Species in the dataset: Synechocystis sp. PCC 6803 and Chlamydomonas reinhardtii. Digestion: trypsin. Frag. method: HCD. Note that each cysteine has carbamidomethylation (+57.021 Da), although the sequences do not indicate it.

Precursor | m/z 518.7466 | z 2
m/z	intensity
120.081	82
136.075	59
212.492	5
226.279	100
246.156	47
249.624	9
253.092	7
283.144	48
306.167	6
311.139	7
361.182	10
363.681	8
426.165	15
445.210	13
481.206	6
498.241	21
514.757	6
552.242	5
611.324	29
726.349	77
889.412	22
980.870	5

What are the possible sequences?
- FYDLHDAR (almost certain)

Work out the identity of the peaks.
120.081 -> immonium F | 136.075 -> immonium Y | 246.156 -> y2 | 249.624 -> y4^2 | 253.092 -> int. HD | 283.144 -> a2 | 306.167 -> y5^2 | 311.139 -> b2 | 361.182 -> y3 | 363.681 -> y6^2 | 426.165 -> b3 | 445.210 -> y7^2 | 481.206 -> int. DLHD | 498.241 -> y4 | 611.324 -> y5 | 726.349 -> y6 | 889.412 -> y7